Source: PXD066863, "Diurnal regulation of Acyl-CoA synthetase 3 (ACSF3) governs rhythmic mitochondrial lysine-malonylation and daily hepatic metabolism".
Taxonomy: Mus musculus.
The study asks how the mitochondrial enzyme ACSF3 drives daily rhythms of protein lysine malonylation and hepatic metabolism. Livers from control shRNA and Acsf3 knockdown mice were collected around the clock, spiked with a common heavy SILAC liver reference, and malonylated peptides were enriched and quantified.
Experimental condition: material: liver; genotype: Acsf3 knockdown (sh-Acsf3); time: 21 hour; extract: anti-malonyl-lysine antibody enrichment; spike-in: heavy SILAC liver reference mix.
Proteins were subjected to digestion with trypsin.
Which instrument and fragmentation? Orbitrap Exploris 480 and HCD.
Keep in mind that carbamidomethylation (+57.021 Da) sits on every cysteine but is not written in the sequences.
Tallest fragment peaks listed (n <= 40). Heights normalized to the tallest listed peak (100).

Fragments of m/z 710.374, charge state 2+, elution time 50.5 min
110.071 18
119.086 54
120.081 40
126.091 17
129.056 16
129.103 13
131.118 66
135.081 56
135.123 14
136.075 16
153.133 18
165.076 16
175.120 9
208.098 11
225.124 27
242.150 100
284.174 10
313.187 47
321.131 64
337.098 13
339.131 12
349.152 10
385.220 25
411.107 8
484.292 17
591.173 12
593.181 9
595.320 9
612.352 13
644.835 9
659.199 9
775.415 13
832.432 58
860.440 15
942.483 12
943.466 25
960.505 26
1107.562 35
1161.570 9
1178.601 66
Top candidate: LQAFQGYQVTMK(+6) (0.99)
Modified residues: a heavy SILAC label on K12; Chemical formula: C58[13C]6H100N16O18S; Intensity explained: 59%; Bond coverage: 10 of 11; Protein: Ornithine transcarbamylase, mitochondrial (Otc, P11725); Residues: 278-289; Precursor neutral mass: 1418.733 Da; Order not fixed by the main ion series: L1-Q2
Fragment ions:
mz,ion
120.08,F immonium
135.12,y1-18
136.08,Y immonium
153.13,y1
225.12,b2-17
242.15,b2
284.17,y2
313.19,b3
349.15,int(QGY)
385.22,y3
484.29,y4
595.32,y5-17
612.35,y5
644.84,y11-18^2
775.42,y6
832.43,y7
942.48,y8-18
943.47,y8-17
960.51,y8
1107.56,y9
1161.57,y10-17
1178.60,y10